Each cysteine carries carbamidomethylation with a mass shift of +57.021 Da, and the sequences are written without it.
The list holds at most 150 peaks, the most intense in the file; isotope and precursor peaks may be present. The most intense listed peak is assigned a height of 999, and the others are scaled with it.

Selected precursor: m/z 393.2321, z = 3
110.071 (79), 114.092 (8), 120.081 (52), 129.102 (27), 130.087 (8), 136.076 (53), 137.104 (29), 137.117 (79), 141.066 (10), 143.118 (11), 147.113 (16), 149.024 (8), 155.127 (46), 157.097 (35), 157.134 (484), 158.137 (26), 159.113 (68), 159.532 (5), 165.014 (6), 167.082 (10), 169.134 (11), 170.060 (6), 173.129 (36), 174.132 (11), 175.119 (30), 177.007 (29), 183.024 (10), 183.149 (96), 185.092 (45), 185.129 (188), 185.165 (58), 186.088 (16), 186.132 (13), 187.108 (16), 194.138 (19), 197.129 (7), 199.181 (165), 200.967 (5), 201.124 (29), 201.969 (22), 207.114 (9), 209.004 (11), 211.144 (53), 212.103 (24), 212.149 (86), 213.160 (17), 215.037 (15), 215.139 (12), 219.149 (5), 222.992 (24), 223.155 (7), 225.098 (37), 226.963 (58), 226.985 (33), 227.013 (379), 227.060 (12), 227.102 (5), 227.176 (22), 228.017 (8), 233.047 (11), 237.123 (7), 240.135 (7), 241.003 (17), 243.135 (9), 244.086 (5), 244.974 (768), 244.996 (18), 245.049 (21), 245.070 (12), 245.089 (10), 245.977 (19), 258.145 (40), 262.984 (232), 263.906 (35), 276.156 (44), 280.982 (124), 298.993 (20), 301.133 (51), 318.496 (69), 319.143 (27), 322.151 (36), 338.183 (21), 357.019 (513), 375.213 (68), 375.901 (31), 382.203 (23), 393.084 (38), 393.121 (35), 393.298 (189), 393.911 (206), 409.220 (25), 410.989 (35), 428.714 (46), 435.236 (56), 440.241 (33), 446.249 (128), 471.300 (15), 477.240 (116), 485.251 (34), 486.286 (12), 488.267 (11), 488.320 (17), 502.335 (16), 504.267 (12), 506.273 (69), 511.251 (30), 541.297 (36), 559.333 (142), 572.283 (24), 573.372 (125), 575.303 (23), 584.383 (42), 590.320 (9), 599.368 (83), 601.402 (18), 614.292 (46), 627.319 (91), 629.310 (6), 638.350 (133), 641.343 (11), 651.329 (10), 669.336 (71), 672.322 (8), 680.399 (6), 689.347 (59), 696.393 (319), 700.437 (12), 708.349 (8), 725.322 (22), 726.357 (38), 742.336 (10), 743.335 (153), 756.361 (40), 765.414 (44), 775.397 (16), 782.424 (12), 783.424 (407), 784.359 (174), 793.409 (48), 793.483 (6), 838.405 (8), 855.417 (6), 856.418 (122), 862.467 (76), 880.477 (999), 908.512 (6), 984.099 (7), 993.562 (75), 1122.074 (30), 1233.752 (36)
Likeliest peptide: AIIPSHLAYGK[+8.0142]
Estimated confidence: 0.99
Elemental formula: C49[13C]6H88N12[15N]2O14 | Calculated monoisotopic mass: 1176.6746 Da | Error: -0.1 ppm | Backbone bonds with an ion: 9 of 10 | Taxon: Homo sapiens | Measured neutral mass: 1176.674 Da
Peaks accounted for: [(880.477, "y8"), (157.134, "a2"), (783.424, "y7"), (696.393, "y6"), (185.129, "b2"), (559.333, "y5"), (446.249, "y4"), (212.149, "y2"), (137.117, "y1-H2O"), (110.071, "imm. H"), (862.467, "y8-H2O"), (993.562, "y9"), (669.336, "internal PSHLAY"), (506.273, "internal PSHLA"), (375.213, "y3"), (435.236, "internal IPSH"), (136.076, "imm. Y"), (155.127, "y1"), (765.414, "y7-H2O"), (322.151, "internal PSH"), (485.251, "internal HLAY"), (158.137, "a2 isotope"), (409.220, "internal SHLA"), (338.183, "internal SHL"), (194.138, "y2-H2O"), (186.132, "b2 isotope")]

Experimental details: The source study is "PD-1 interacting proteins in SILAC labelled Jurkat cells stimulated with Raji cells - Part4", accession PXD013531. The specimen is from Homo sapiens. The study identifies proteins that interact with PD-1 in Jurkat T cells expressing Twin-Strep-tagged PD-1 after contact with SILAC heavy-labelled Raji B cells, expressing or lacking PD-L1, that present the superantigen SEE. Cells were analysed before stimulation and after 2 min of stimulation, in three independent replicates. Jurkat-PD-1-OST cells mixed with SILAC heavy (Lys8/Arg10) Raji cells plus SEE, lysed in n-dodecyl-β-maltoside, Strep-Tactin affinity purification, trypsin digestion; Orbitrap Fusion Lumos HCD data-dependent acquisition. Experimental condition: strain: Jurkat T cells with heavy-labelled Raji B cells; material: PD-1-OST affinity-purified complexes from cell lysate; extract: Strep-Tactin affinity purification. Peptides were produced with trypsin as the protease. Run on Orbitrap Fusion Lumos. Fragment m/z values are singly charged equivalents where a charge could be assigned, and as recorded otherwise.